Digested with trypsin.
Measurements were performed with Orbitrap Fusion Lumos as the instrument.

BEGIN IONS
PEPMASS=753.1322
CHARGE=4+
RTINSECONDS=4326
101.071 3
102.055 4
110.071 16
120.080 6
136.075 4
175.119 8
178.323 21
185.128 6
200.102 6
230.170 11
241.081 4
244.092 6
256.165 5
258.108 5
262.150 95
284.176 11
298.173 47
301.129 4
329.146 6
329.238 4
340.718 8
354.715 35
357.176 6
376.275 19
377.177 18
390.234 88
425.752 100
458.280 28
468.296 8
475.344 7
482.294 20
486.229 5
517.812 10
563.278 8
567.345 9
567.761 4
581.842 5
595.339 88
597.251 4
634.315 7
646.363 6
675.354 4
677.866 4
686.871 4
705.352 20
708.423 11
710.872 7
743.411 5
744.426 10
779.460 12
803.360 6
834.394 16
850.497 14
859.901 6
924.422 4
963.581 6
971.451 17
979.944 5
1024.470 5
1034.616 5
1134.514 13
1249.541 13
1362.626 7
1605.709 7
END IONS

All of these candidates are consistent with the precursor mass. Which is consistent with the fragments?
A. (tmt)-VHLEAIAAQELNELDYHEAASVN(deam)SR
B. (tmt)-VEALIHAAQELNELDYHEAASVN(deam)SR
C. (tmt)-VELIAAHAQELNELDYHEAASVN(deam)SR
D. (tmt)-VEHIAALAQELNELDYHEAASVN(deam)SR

D, that is, (tmt)-VEHIAALAQELNELDYHEAASVN(deam)SR. b and y ion matches: 28 for A, 25 for B, 25 for C and 33 for D.

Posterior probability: 99%
Labelled peaks: y1 (175.119) | y2 (262.150) | y3 (377.177) | y5 (563.278) | y6 (634.315) | y7 (705.352) | y8 (834.394) | y9 (971.451) | y9(2+) (486.229) | y10 (1134.514) | y10(2+) (567.761) | y11 (1249.541) | y12 (1362.626) | y14 (1605.709) | y14(2+) (803.360) | y15(2+) (859.901) | y16(2+) (924.422) | b1 (329.238) | b2 (458.280) | b3 (595.339) | b3(2+) (298.173) | b4 (708.423) | b4(2+) (354.715) | b5 (779.460) | b5(2+) (390.234) | b6 (850.497) | b6(2+) (425.752) | b7 (963.581) | b7(2+) (482.294) | b8 (1034.616) | b8(2+) (517.812) | b9(2+) (581.842) | b10(2+) (646.363) | y17-NH3(2+) (979.944) | a3 (567.345) | internal-IA (185.128) | internal-AQ (200.102) | internal-NE (244.092) | internal-IAA (256.165) | internal-QE (258.108) | internal-YH (301.129) | internal-AQE (329.146) | internal-ELN (357.176) | immonium Q (101.071) | immonium E (102.055) | immonium H (110.071) | immonium Y (136.075) | intact tag (230.170)